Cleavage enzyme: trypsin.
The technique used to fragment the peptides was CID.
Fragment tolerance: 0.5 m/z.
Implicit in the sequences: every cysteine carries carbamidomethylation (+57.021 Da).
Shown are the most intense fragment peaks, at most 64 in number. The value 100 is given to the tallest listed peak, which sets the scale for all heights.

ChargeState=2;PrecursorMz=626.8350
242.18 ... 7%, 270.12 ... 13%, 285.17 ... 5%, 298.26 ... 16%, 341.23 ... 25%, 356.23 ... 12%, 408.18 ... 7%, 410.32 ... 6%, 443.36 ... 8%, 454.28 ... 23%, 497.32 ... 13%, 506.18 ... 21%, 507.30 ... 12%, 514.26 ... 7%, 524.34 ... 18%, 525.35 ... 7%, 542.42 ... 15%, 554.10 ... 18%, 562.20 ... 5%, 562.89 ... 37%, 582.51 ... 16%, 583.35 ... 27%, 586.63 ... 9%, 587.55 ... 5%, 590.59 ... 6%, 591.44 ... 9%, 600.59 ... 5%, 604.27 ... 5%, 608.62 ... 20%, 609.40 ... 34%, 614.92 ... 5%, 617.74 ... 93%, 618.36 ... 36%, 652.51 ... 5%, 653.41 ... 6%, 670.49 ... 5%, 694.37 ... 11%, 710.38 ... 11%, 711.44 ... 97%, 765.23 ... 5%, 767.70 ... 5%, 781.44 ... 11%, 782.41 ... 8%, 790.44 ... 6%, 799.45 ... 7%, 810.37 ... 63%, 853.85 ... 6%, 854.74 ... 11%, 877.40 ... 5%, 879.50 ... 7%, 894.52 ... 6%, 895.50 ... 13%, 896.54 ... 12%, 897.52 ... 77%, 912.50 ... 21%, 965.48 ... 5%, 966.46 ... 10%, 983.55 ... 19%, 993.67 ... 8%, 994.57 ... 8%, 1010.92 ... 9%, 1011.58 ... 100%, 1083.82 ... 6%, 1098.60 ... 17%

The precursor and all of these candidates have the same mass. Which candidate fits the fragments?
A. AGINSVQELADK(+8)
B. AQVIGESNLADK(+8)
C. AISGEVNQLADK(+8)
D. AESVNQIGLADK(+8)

Option A, AGINSVQELADK(+8). The counts of b and y ions that match are 20 for A, 8 for B, 9 for C and 9 for D.

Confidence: secure
Fragment assignments: 1011.58 = y9, 711.44 = y6, 617.74 = prec-H2O(2+), 897.52 = y8, 810.37 = y7, 562.89 = y10(2+), 583.35 = y5, 341.23 = y3, 454.28 = y4, 912.50 = b9, 983.55 = b10, 524.34 = b6-H2O, 1098.60 = b11, 582.51 = y11-H2O(2+), 542.42 = b6, 895.50 = b9-NH3, 270.12 = y2, 356.23 = b4, 781.44 = b8-H2O, 694.37 = y6-NH3, 966.46 = b10-NH3, 591.44 = y11(2+), 443.36 = b5, 799.45 = b8, 242.18 = b3, 514.26 = a6, 879.50 = y8-H2O, 894.52 = b9-H2O, 653.41 = b7-NH3, 670.49 = b7, 965.48 = b10-H2O, 652.51 = b7-H2O